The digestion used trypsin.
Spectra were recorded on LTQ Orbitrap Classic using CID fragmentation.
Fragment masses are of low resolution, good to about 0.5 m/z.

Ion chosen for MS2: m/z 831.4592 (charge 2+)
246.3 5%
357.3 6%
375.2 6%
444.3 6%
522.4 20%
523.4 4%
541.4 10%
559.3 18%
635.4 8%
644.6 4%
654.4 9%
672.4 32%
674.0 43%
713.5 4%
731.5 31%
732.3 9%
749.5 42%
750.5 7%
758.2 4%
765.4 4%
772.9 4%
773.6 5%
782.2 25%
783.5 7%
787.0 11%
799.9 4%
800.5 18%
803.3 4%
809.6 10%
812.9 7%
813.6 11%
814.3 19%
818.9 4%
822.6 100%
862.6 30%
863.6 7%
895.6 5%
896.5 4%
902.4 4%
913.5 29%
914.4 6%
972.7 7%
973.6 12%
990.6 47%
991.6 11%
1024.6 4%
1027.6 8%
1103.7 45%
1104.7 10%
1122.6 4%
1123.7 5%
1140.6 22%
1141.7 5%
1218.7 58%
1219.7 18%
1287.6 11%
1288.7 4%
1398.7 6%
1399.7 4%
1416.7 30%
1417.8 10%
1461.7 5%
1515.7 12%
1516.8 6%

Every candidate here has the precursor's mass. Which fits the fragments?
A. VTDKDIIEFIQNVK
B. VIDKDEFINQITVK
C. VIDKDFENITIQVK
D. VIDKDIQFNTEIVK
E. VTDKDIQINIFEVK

Option: E; peptide: VTDKDIQINIFEVK.

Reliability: 99%
Annotated peaks:
  246.3 y2
  357.3 y3-H2O
  375.2 y3
  444.3 b4
  522.4 y4
  523.4 y4 M+1
  541.4 b5-H2O
  559.3 b5
  635.4 y5
  654.4 b6-H2O
  672.4 b6
  674.0 y11++
  731.5 y12++
  749.5 y6
  750.5 y6 M+1
  782.2 y13++
  783.5 b7-NH3
  800.5 b7
  822.6 parent-H2O++
  862.6 y7
  863.6 y7 M+1
  895.6 b8-H2O
  913.5 b8
  914.4 b8 M+1
  972.7 y8-H2O
  973.6 y8-NH3
  990.6 y8
  991.6 y8 M+1
  1027.6 b9
  1103.7 y9
  1104.7 y9 M+1
  1122.6 b10-H2O
  1123.7 b10-NH3
  1140.6 b10
  1141.7 b10 M+1
  1218.7 y10
  1219.7 y10 M+1
  1287.6 b11
  1288.7 b11 M+1
  1398.7 b12-H2O
  1416.7 b12
  1417.8 b12 M+1
  1461.7 y12
  1515.7 b13
  1516.8 b13 M+1